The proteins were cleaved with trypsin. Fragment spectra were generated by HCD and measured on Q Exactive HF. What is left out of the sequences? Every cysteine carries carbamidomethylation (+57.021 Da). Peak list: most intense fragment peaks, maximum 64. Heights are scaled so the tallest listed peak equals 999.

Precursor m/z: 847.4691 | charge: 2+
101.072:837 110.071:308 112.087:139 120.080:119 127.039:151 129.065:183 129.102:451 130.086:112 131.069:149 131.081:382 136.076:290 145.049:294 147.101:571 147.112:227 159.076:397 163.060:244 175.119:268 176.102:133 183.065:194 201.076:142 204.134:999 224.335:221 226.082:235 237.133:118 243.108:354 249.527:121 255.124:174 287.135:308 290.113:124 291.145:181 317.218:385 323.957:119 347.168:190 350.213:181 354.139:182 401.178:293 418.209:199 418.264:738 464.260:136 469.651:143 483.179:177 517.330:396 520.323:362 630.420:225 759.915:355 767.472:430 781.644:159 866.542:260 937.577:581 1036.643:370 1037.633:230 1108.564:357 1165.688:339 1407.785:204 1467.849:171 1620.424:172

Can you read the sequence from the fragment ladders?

A neutral mass of 1692.924 Da follows from the precursor at m/z 847.4691 with charge 2+.

y ladder as read from the C-terminus, with water plus a proton (19.018) as the base:
y1 147.112: +128.094 = K
y2 204.134: +57.022 = G
y3 317.218: +113.084 = L/I
y4 418.264: +101.046 = T
y5 517.330: +99.066 = V
y6 630.420: +113.090 = L/I
y7 767.472: +137.052 = H
y8 866.542: +99.070 = V
y9 937.577: +71.035 = A
y10 1036.643: +99.066 = V
y11 1165.688: +129.045 = E
y13 1407.785: +242.097 = maybe N + Q; order not shown
From: last y ion; to: whole peptide (MH+); difference: 286.15 = an open gap

b series from the N-terminal end, starting value H+ (1.007):
b2 159.076: +158.069 = maybe A + S, or G + T; order not shown
b3 287.135: +128.059 = Q
b4 401.178: +114.043 = N

Across the two ladders, b 401.178 to the complement of y 1165.688: 128.07 = Q

Putting the steps together: [158.069 Da]QNQEVAVHLVTLGK. This is not a full sequence. Leu and Ile weigh the same, so both are written L.

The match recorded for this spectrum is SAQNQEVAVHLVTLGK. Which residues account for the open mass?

158.069 = SA (calculated 158.069)
Whole peptide: calculated 1692.916 Da, measured 1692.924.

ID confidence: 99%
What each peak is: 101.072 [Q immonium] | 110.071 [H immonium] | 129.102 [y1-H2O] | 130.086 [y1-NH3] | 131.081 [a2] | 147.112 [y1] | 159.076 [b2] | 204.134 [y2] | 237.133 [internal-VH] | 243.108 [internal-QN] | 287.135 [b3] | 317.218 [y3] | 401.178 [b4] | 418.264 [y4] | 517.330 [y5] | 630.420 [y6] | 759.915 [y14-NH3(2+)] | 767.472 [y7] | 866.542 [y8] | 937.577 [y9] | 1036.643 [y10] | 1165.688 [y11] | 1407.785 [y13]